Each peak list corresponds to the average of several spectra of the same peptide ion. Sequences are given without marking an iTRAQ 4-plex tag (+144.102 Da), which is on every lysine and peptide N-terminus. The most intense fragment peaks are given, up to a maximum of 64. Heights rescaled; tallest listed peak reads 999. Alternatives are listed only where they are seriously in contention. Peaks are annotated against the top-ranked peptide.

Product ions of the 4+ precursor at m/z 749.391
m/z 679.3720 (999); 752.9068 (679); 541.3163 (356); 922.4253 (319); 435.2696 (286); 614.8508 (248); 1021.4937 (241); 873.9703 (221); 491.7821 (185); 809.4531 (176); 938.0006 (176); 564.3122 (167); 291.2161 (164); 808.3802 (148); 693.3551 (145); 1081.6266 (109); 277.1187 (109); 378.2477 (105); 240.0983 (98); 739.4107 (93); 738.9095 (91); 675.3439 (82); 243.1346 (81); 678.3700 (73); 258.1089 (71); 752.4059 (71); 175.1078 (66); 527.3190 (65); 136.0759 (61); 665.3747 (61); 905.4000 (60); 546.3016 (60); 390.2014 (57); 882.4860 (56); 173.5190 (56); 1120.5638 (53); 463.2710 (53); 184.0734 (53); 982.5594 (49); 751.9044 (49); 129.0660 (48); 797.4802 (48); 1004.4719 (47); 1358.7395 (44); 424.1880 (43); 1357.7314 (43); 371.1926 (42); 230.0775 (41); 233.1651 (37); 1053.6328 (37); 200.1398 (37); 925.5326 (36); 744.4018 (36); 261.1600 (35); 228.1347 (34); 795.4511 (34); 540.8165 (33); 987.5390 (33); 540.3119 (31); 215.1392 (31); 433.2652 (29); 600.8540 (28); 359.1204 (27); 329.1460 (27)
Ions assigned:
291.22  y1
378.25  y2
435.27  y3
564.31  y4
693.36  y5
808.38  y6
922.43  y7
1021.49  y8
1120.56  y9
797.48  b6
925.53  b7
463.27  b7^2
982.56  b8
491.78  b8^2
1081.63  b9
541.32  b9^2
614.85  b10^2
1357.73  b11
679.37  b11^2
752.91  b12^2
809.45  b13^2
873.97  b14^2
938.00  b15^2
987.54  b16^2
546.30  y4-18
675.34  y5-18
905.40  y7-17
1004.47  y8-17
1053.63  a9
200.14  VQ-28 internal
215.14  LE-28 internal
228.13  VQ internal
230.08  ND internal
233.17  FL-28 internal
240.10  EQ-18 internal
243.13  LE internal
258.11  EQ internal
261.16  FL internal
277.12  FE internal
329.15  VND internal
359.12  NDE internal
371.19  LEQ internal
390.20  EFL internal
424.19  FEF internal
1358.74  b11 M+1
Candidate: NRPSVVQGVFEFLEQVVNDEEGSK
Reliability: 99%
Modified residues: only the fixed ones | Chemical formula: C126[13C]6H208N34[15N]2O43 | Monoisotopic mass: 2993.5338 Da | Explained intensity: 86% | Bond coverage: 18 of 23

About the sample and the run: In terms of species, the sample is from Plasmodium falciparum. The peptide ions were fragmented by HCD.